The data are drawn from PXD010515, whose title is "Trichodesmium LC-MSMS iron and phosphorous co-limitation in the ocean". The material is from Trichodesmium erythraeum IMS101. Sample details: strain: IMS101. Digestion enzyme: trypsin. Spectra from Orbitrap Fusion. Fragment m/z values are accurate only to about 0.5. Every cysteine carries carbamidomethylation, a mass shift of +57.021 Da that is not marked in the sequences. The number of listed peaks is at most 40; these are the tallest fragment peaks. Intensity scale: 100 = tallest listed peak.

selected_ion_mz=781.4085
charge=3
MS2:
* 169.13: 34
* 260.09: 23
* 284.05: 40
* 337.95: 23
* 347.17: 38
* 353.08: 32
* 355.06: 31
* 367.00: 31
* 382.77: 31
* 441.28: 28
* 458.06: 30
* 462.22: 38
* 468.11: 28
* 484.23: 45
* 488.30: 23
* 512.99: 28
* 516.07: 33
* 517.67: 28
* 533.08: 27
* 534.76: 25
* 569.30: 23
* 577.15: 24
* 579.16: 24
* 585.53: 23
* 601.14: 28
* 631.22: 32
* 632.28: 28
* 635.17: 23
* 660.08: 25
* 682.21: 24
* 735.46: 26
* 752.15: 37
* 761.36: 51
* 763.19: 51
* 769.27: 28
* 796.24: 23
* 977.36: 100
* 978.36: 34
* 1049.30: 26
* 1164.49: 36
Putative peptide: N(deam)GLPWSIPVTLSVSEEVADSIK
Confidence: highly likely
Explained intensity: 31%
Backbone bonds with an ion: 9 of 21
Precursor neutral mass: 2341.204 Da
Order not shown by the fragments: N1-W5, S6-I7, P8-V13, S14-E15, I21-K22
Interpreted peaks:
260.09,y2
347.17,y3
462.22,y4
533.08,y5
569.30,b5
632.28,y6
761.36,y7
769.27,b7
977.36,y9
978.36,y9 M+1